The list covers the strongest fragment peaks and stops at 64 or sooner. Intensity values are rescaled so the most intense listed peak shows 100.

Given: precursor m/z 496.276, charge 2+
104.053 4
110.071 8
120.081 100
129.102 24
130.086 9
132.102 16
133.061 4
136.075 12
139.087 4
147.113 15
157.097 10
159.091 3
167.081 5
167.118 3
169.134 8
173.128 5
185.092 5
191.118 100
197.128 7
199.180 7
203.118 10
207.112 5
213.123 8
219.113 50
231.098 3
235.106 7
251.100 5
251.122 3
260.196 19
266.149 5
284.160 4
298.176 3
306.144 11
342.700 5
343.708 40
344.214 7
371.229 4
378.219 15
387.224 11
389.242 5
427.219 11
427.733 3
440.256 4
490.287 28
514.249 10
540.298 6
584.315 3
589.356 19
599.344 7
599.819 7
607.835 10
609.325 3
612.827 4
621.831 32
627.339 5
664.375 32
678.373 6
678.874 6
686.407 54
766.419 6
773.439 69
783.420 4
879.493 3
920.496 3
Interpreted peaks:
- immonium F, 120.081
- a2, 191.118
- y7, 773.439
- y6, 686.407
- b2, 219.113
- y6²⁺, 343.708
- y4, 490.287
- y1-H2O, 129.102
- y2, 260.196
- y5, 589.356
- y1, 147.113
- y7-H2O²⁺, 378.219
- internal PVTE, 427.219
- y7²⁺, 387.224
- b3, 306.144
- internal SP-CO, 157.097
- y1-NH3, 130.086
- internal PV-CO, 169.134
- internal PV, 197.128
- internal FS, 235.106
- internal PVTEL, 540.298
- y3, 389.242
- internal SP, 185.092
- internal SPV-H2O, 266.149
- internal FS-CO, 207.112
- internal SP-H2O, 167.081
- y3-H2O, 371.229
- internal SPV, 284.160
- internal TE, 231.098
- internal PVT, 298.176
Peptide: AFSPVTELK
Conf.: 99%
Other contenders: none in contention
Monoisotopic mass: 990.5386 Da | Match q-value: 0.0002 | Species: Homo sapiens | Precursor neutral mass: 990.537 Da

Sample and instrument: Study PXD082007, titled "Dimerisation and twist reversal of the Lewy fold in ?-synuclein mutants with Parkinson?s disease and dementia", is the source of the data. The material is from Homo sapiens. Sample conditions: material: brain; extract: sarkosyl-insoluble fraction; method: label-free LC-MS/MS, Q Exactive Plus. Digestion protease: trypsin. Precursor fragmentation: HCD.